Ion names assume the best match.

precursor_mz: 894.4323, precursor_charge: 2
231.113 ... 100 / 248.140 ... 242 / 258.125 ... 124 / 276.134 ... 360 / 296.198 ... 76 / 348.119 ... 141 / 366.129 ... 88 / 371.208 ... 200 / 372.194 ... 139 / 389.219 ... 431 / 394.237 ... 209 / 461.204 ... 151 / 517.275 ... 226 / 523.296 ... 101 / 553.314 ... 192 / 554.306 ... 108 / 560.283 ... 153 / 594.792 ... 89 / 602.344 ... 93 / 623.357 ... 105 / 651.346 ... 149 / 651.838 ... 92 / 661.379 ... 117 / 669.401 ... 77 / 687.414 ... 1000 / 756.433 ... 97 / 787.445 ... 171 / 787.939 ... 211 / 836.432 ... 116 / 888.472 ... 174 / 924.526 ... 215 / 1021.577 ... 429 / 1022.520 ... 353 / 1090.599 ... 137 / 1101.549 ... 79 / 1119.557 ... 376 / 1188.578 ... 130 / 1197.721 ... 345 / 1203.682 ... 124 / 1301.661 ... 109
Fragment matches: 394.237 [y3] | 687.414 [y6] | 1119.557 [y10] | 560.283 [y10 2+] | 276.134 [b2] | 389.219 [b3] | 756.433 [y7-H3PO4] | 924.526 [y9-H3PO4] | 1021.577 [y10-H3PO4] | 1101.549 [y10-H2O] | 1188.578 [y11-H3PO4] | 594.792 [y11-H3PO4 2+] | 1301.661 [y12-H3PO4] | 258.125 [b2-H2O] | 371.208 [b3-H2O] | 372.194 [b3-NH3] | 248.140 [a2]
Sequences that fit:
1. QFLIS(ph)PPAS(ph)PPVGWK(+4) (confidence 0.99)
Modified residues: phosphorylation on S5, phosphorylation on S9 and a SILAC label on K15; Formula: C79H116[2H]4N18O25P2; Calculated mass: 1786.8398 Da; Share of listed intensity explained: 56%; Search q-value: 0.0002

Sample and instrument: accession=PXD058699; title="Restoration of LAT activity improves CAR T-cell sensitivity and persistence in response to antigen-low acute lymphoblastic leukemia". Sampled organism(s): Homo sapiens. Conditions of this sample: strain: Jurkat (CD22BBz CAR clone) co-incubated with NALM6; material: cells; time: 15 min co-incubation; extract: phosphopeptides (TiO2 and Fe-NTA enrichment); fraction: high pH fraction 11. Proteins were proteolysed with trypsin. MS2 spectra: HCD, acquired on Q Exactive HF-X.